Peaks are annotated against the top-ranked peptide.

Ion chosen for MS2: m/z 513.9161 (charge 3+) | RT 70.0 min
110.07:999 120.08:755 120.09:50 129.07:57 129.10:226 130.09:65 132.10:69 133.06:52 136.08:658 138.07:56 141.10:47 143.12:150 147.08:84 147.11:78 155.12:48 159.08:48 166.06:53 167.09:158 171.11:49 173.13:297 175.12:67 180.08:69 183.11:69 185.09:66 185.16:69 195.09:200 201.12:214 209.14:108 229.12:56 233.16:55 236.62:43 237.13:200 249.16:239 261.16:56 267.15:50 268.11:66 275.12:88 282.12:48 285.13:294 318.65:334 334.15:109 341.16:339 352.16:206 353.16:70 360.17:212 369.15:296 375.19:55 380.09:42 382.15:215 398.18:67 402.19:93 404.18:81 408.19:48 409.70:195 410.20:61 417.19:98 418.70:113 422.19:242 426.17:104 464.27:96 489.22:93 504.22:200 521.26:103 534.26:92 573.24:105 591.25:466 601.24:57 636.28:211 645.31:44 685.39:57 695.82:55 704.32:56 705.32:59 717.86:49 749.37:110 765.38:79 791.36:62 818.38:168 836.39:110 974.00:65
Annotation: 360.17 [y3 +HGF]; 417.19 [y4 +G]; 504.22 [y5 +S]; 591.25 [y6 +S]; 704.32 [y7 +I]; 791.36 [y8 +S]; 285.13 [b2 +FH]; 422.19 [b3 +H]; 521.26 [b4 +V]; 636.28 [b5 +D]; 318.65 [b5²⁺]; 749.37 [b6 +L]; 375.19 [b6²⁺]; 836.39 [b7 +S]; 418.70 [b7²⁺]; 573.24 [y6-H2O]; 404.18 [b3-H2O]; 818.38 [b7-H2O]; 409.70 [b7-H2O²⁺]; 167.09 [int GH-CO]; 173.13 [int LS-CO]; 183.11 [int LS-H2O]; 195.09 [int GH]; 201.12 [int LS]; 209.14 [int HV-CO]; 229.12 [int DL]; 237.13 [int HV]; 275.12 [int HH]; 282.12 [int SGH]; 352.16 [int HVD]; 369.15 [int SSGH]; 489.22 [int HHVD]; 110.07 [immonium H]; 120.08 [immonium F]
Peptide candidates:
* FHHVDLSISSGHGF	high, 99%
Mods: none | Elemental formula: C70H98N20O20 | Cleavages seen: 10 of 13 | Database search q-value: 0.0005

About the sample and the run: For digestion, trypsin was used. Instrument = Q Exactive; fragmentation = HCD.